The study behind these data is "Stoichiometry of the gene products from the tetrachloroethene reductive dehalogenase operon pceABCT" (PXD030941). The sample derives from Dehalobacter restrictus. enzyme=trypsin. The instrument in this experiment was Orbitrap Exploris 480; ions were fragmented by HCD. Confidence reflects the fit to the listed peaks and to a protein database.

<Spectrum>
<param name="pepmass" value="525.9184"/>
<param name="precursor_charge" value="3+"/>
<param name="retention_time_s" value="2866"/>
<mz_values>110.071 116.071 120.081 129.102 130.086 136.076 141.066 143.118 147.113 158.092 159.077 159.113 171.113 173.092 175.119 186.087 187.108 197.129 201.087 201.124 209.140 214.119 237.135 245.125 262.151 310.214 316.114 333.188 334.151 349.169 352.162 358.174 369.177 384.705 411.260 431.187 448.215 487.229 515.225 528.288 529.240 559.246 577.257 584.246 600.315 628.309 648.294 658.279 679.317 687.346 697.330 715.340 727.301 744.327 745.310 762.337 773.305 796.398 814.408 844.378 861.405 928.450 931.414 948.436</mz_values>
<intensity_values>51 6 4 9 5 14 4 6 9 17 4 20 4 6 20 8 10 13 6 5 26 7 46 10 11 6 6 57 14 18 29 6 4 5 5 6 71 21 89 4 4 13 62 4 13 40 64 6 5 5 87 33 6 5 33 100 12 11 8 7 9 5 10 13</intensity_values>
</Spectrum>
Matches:
  HVDYISVNAEDASR (firm, 99%)
Modifications: none; Theoretical neutral mass: 1574.7325 Da; Bonds covered: 12 of 13; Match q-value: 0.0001; Protein: Homocitrate synthase (nifV, A0A857DKU3); Position in protein: 132-145; Stretches of unproven order: H1-V2
Peak identities: imm H = 110.071 | imm Y = 136.076 | AS-H2O internal = 141.066 | y1-NH3 = 158.092 | AS internal = 159.077 | SV-CO internal = 159.113 | AE-CO internal = 173.092 | y1 = 175.119 | NA internal = 186.087 | SV internal = 187.108 | AE internal = 201.087 | IS internal = 201.124 | a2 = 209.140 | VN internal = 214.119 | b2 = 237.135 | y2-NH3 = 245.125 | y2 = 262.151 | AED internal = 316.114 | y3 = 333.188 | b3-H2O = 334.151 | b6-H2O++ = 349.169 | b3 = 352.162 | b6++ = 358.174 | y4-NH3 = 431.187 | y4 = 448.215 | a4 = 487.229 | b4 = 515.225 | y5-H2O = 559.246 | y5 = 577.257 | a5 = 600.315 | b5 = 628.309 | y6 = 648.294 | a6 = 687.346 | b6-H2O = 697.330 | b6 = 715.340 | y7-H2O = 744.327 | y7-NH3 = 745.310 | y7 = 762.337 | b7-H2O = 796.398 | b7 = 814.408 | y8-NH3 = 844.378 | y8 = 861.405 | b8 = 928.450 | y9-NH3 = 931.414 | y9 = 948.436